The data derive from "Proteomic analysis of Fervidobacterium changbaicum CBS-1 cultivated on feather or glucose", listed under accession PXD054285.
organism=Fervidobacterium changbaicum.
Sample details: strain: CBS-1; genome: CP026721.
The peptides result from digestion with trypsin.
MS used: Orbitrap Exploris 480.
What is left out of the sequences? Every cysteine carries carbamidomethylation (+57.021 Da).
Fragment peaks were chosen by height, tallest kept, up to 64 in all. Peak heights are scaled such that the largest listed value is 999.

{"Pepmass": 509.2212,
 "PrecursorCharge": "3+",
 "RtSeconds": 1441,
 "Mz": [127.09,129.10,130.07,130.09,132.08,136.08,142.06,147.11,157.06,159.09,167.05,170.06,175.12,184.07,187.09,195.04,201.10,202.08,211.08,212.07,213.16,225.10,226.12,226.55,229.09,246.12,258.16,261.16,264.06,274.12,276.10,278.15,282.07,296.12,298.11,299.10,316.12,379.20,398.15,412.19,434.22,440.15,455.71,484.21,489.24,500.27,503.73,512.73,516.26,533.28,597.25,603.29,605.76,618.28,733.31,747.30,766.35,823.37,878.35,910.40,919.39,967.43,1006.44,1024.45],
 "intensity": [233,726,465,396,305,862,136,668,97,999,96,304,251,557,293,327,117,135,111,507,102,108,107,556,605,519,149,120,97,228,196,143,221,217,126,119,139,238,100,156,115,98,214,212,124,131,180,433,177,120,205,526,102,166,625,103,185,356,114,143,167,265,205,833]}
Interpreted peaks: 147.11 = y1; 278.15 = y2; 379.20 = y3; 516.26 = y4; 603.29 = y5; 766.35 = y6; 823.37 = y7; 412.19 = y7²⁺; 910.40 = y8; 455.71 = y8²⁺; 967.43 = y9; 484.21 = y9²⁺; 1024.45 = y10; 512.73 = y10²⁺; 605.76 = y11²⁺; 229.09 = b2; 316.12 = b3; 129.10 = y1-H2O; 130.09 = y1-NH3; 1006.44 = y10-H2O; 503.73 = y10-H2O²⁺; 597.25 = y11-NH3²⁺; 211.08 = b2-H2O; 212.07 = b2-NH3; 298.11 = b3-H2O; 299.10 = b3-NH3; 201.10 = a2; 184.07 = NS-H2O internal; 202.08 = NS internal; 225.10 = SH internal; 246.12 = SW-CO internal; 274.12 = SW internal; 136.08 = Y immonium; 159.09 = W immonium
Candidate: NNSWGGSGYSHTMK (99%)
PTMs: none
Formula: C64H92N20O22S
Calculated monoisotopic mass: 1524.6416 Da
Precursor error: +0.1 ppm
Share of listed intensity explained: 65%
Bonds covered: 12 of 13
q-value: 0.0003
Protein: Peptidase S8 (CBS1_04240, A0ABX5QRB4)
Organism: Fervidobacterium changbaicum
Precursor neutral mass: 1524.642 Da